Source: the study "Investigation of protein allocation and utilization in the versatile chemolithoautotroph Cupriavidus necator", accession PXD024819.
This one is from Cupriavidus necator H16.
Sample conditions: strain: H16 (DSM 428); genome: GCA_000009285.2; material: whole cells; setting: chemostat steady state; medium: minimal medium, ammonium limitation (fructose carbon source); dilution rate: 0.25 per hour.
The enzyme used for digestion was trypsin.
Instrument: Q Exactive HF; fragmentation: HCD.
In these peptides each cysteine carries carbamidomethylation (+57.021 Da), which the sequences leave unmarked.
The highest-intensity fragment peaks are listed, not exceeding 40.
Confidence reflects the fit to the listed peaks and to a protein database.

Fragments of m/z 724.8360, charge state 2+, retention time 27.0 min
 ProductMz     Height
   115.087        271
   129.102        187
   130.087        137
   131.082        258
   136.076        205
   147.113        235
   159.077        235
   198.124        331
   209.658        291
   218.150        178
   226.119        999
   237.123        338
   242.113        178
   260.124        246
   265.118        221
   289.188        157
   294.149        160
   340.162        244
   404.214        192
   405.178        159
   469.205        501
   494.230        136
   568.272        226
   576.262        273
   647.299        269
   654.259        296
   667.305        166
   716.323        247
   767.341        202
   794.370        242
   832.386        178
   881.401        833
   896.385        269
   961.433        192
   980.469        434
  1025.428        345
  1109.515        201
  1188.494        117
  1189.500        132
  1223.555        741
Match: PQNEVSFAGDDAAK
Confidence in the match: 0.99
Alternatives: none
Modifications: none; Molecular formula: C61H93N17O24; Matched intensity: 61%; Bond coverage: 11 of 13; Protein: Probable transcriptional regulatory protein H16_A0916 (H16_A0916, Q0KD59); Location: 203-216; Observed mass: 1447.657 Da
Peak annotations:
m/z 129.102: y(1)-18
m/z 130.087: y(1)-17
m/z 147.113: y(1)
m/z 198.124: a(2)
m/z 218.150: y(2)
m/z 226.119: b(2)
m/z 289.188: y(3)
m/z 340.162: b(3)
m/z 404.214: y(4)
m/z 469.205: b(4)
m/z 568.272: b(5)
m/z 576.262: y(6)
m/z 647.299: y(7)
m/z 667.305: y(13)-18^2+
m/z 716.323: p-17^2+
m/z 794.370: y(8)
m/z 881.401: y(9)
m/z 980.469: y(10)
m/z 1109.515: y(11)
m/z 1223.555: y(12)